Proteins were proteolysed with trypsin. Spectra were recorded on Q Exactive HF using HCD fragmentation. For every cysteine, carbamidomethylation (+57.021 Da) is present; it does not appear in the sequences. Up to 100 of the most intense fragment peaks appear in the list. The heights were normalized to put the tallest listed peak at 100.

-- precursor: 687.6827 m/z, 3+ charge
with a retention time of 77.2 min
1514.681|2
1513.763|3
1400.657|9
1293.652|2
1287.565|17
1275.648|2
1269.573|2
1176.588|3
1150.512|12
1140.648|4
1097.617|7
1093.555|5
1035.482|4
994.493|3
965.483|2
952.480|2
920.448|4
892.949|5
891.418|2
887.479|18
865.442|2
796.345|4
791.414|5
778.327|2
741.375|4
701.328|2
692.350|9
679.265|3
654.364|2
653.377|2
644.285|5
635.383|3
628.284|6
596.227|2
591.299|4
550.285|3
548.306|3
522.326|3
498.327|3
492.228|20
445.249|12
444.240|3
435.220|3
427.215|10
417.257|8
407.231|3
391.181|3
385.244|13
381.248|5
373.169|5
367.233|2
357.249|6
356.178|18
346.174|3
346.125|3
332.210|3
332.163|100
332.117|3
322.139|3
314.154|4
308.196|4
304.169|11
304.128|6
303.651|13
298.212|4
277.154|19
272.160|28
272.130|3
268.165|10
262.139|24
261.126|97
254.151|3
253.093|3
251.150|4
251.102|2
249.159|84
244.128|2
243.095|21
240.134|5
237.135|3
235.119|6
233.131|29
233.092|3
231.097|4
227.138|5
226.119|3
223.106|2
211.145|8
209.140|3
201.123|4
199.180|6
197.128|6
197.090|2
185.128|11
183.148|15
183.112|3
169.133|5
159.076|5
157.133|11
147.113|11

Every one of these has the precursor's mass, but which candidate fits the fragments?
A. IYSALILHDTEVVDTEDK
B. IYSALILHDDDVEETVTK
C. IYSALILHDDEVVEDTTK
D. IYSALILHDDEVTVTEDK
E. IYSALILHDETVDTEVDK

D: IYSALILHDDEVTVTEDK. b and y ions matched to peaks: 15 for A, 12 for B, 14 for C, 17 for D and 13 for E.

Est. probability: 0.99
Peak assignments: 147.113 -> y1, 244.128 -> y2-H2O, 249.159 -> a2, 254.151 -> internal SAL-H2O, 262.139 -> y2, 272.160 -> internal SAL, 277.154 -> b2, 298.212 -> internal ALI, 304.128 -> internal YSA-H2O, 322.139 -> internal YSA, 346.125 -> internal TED, 346.174 -> b3-H2O, 373.169 -> y3-H2O, 385.244 -> internal SALI, 391.181 -> y3, 407.231 -> a4, 435.220 -> b4, 492.228 -> y4, 548.306 -> b5, 591.299 -> y5, 644.285 -> y11++, 692.350 -> y6, 791.414 -> y7, 892.949 -> y16++, 920.448 -> y8, 965.483 -> y17-H2O++, 1035.482 -> y9, 1150.512 -> y10, 1269.573 -> y11-H2O, 1287.565 -> y11, 1400.657 -> y12